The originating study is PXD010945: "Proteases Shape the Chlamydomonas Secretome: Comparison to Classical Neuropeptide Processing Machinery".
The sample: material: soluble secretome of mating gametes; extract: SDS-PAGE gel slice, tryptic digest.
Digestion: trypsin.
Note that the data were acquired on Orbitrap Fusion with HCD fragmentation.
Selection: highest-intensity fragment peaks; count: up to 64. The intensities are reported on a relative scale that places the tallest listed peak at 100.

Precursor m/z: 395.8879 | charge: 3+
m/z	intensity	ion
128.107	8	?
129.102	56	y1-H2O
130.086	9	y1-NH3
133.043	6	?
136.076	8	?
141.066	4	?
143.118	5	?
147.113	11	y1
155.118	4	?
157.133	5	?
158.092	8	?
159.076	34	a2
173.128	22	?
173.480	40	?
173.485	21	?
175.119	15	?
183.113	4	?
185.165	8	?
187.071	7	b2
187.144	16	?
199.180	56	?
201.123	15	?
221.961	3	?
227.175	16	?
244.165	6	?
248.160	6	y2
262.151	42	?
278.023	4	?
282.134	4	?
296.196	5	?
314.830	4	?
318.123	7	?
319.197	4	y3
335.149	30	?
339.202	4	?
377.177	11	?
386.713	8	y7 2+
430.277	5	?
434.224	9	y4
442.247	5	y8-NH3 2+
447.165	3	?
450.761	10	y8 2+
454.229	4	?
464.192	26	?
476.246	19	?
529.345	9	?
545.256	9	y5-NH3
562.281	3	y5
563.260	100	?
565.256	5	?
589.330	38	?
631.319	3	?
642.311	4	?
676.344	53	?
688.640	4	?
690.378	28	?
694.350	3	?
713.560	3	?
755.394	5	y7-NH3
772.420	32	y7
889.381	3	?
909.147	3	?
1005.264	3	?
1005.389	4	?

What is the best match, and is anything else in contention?
DAVKPLQDATK (confidence 99%)

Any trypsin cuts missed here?
No, none.

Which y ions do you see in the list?
y1, y2, y3, y4, y5, y7 and y8.